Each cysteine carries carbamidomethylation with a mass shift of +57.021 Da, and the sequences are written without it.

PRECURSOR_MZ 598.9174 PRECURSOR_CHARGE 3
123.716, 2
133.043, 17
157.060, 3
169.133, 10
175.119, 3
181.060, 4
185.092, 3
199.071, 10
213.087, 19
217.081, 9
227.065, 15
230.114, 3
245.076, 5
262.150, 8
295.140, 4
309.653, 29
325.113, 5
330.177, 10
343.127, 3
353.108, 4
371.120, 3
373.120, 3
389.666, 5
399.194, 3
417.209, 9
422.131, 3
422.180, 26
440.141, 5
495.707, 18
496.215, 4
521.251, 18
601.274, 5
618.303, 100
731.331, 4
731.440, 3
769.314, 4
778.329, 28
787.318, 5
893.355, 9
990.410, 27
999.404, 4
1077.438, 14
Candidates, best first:
1. EDGSSK[GG]SPDCPVCSR (confidence 0.99)
Modified residues: a diglycine remnant of ubiquitin on K6 | Elemental formula: C68H111N23O30S2 | Calculated monoisotopic mass: 1793.7309 Da | Precursor mass error: -0.3 ppm | Matched intensity: 84% | Cleavages seen: 10 of 14 | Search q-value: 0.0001 | Source protein: E3 ubiquitin-protein transferase MAEA (Maea, Q4VC33) | Measured neutral mass: 1793.730 Da | Order not shown by the fragments: E1-D2, G3-K6
Interpreted peaks: y1+ 175.119, y2+ 262.150, y3+ 422.180, y4+ 521.251, y5+ 618.303, y5++ 309.653, y6+ 778.329, y6++ 389.666, y7+ 893.355, y8+ 990.410, y8++ 495.707, y9+ 1077.438, b2+ 245.076, y5-NH3+ 601.274, b2-H2O+ 227.065, b4-H2O+ 371.120, b7-H2O+ 787.318, b9-H2O+ 999.404, a2+ 217.081, internal SP 185.092, internal PD 213.087, internal SK[GG] 330.177, internal SSK[GG]-H2O 399.194, internal SSK[GG] 417.209, imm. C(cam) 133.043

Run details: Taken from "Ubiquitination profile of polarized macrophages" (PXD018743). Derived from Mus musculus. Experimental condition: material: macrophages; treatment: vehicle (PBS); extract: K-ε-GG ubiquitin remnant peptide enrichment. Enzyme used for proteolysis: trypsin. MS/MS on Q Exactive, fragmentation by HCD.